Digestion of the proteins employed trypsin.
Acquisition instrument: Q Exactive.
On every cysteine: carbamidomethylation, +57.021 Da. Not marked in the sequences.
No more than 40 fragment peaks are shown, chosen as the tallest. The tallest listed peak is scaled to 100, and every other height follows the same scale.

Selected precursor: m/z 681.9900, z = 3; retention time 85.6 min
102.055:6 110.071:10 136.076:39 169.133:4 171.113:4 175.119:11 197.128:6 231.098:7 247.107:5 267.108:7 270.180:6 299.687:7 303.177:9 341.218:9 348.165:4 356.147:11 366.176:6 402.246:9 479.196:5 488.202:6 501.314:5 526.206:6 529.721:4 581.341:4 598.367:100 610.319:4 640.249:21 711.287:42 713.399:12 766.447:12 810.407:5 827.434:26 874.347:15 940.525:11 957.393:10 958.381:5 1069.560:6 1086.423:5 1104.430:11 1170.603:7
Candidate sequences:
1. HEVCNAYTELNDPVVQR (confident)
Precursor mass error: +0.1 ppm
Share of listed intensity explained: 90%
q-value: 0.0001
Observed mass: 2042.948 Da
Order not shown by the fragments: H1-E2
Identified fragments:
175.119  y_1
303.177  y_2
402.246  y_3
501.314  y_4
598.367  y_5
299.687  y_5(2+)
713.399  y_6
827.434  y_7
940.525  y_8
1069.560  y_9
1170.603  y_10
267.108  b_2
366.176  b_3
526.206  b_4
640.249  b_5
711.287  b_6
356.147  b_6(2+)
874.347  b_7
488.202  b_8(2+)
1104.430  b_9
581.341  y_5-NH3
810.407  y_7-NH3
348.165  b_3-H2O
957.393  b_8-H2O
479.196  b_8-H2O(2+)
1086.423  b_9-H2O
169.133  PV-CO internal
197.128  PV internal
231.098  TE internal
102.055  imm(E)
110.071  imm(H)
136.076  imm(Y)